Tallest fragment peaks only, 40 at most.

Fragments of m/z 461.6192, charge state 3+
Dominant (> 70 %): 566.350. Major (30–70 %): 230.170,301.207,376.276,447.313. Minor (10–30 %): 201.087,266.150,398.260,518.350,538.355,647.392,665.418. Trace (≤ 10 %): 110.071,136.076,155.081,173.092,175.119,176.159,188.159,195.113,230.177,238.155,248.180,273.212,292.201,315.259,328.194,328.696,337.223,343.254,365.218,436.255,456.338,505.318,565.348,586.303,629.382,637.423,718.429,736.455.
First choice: (tmt)-APPAVAEAAK(tmt)
Confidence in the match: secure
Not ruled out: n/a
Formula: C57[13C]8H109N13[15N]2O17
Error: +1.6 ppm
Intensity explained: 88%
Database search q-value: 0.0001
Observed mass: 1381.836 Da
Residues whose order the peaks leave open: P3-A4
Peak annotations: AE-CO internal (173.092); PP internal (195.113); AE internal (201.087); cleaved tag (230.170); PPA internal (266.150); a1 (273.212); b1 (301.207); PPAV internal (365.218); y1 (376.276); b2 (398.260); y7-NH3^2 (436.255); y2 (447.313); y3 (518.350); a4 (538.355); b4 (566.350); y4-H2O (629.382); a5 (637.423); y4 (647.392); b5 (665.418); y5 (718.429); b6 (736.455)

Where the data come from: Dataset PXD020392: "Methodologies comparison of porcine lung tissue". Derived from Sus scrofa domesticus. The study compares lung proteomes of control pigs and pigs that breathed hydrogen sulfide, using this as a test case for MS2, SPS-MS3 and real-time-search MS3 acquisition of TMT-labelled peptides. All conditions are pooled in one TMT 11-plex, so each run holds a mix of control and H2S samples and differs only in acquisition method. Sample details: material: lung tissue; tmt mix: control and hydrogen sulfide inhalation lung samples; fraction: fraction 4. Proteolysis was carried out with trypsin. Tandem mass spectra were obtained on Orbitrap Fusion Lumos by means of HCD fragmentation.